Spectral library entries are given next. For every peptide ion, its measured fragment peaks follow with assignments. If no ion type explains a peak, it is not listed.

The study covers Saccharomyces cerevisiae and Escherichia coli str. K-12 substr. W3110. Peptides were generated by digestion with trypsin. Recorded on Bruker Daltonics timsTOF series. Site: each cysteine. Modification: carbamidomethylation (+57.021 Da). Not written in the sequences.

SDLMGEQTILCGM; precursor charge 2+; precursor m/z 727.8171
(316.149 701)[b3]  (349.099 364)[y3-H2O]  (367.109 1000)[y3]  (446.168 265)[internal MGEQ]  (447.191 355)[b4]  (480.191 483)[y4]
(593.283 498)[y5]  (633.251 279)[b6]  (761.320 168)[b7]  (822.385 296)[y7]  (844.347 668)[b8-H2O]  (862.352 355)[b8]
(957.439 490)[b9-H2O]  (975.454 261)[b9]  (1070.505 281)[b10-H2O]
Probability correct: 99%

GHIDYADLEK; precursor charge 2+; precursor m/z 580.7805
(308.170 147)[b3]  (389.239 228)[y3]  (543.764 158)[y9-NH3++]  (575.306 228)[y5]  (738.354 144)[y6]  (772.322 641)[b7]
(853.389 1000)[y7]  (966.467 733)[y8]
Probability correct: 99%